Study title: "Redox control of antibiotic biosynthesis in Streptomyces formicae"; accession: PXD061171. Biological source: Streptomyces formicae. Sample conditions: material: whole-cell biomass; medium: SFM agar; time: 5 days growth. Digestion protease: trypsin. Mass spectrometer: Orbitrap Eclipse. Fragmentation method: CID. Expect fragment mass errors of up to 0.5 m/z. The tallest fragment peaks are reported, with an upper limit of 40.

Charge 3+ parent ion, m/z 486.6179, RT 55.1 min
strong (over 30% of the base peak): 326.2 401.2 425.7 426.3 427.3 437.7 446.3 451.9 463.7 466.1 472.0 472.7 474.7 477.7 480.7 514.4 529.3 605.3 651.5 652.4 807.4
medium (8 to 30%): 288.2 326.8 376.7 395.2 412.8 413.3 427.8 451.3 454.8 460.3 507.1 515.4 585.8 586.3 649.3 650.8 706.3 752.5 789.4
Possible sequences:
1. (+304.21)-GAGDTTHLILR: confident
PTMs: a TMTpro tag on the N-terminus; Elemental formula: C57[13C]7H109N17[15N]2O19; Calculated monoisotopic mass: 1456.8323 Da; Matched intensity: 59%; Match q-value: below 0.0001; Source protein: Oxidoreductase (KY5_0336, A0A291Q1J1); Location: 200-210; Organism: Streptomyces formicae; Measured neutral mass: 1456.832 Da
Assignments:
* 288.2 = y2
* 401.2 = y3
* 514.4 = y4
* 651.5 = y5
* 326.2 = y5++
* 752.5 = y6
* 376.7 = y6++
* 427.3 = y7++
* 605.3 = b4
* 706.3 = b5
* 807.4 = b6
* 472.7 = b7++
* 529.3 = b8++
* 585.8 = b9++
* 789.4 = b6-H2O
* 395.2 = b6-H2O++
* 480.7 = prec-H2O+++
* 515.4 = y4 M+1
* 652.4 = y5 M+1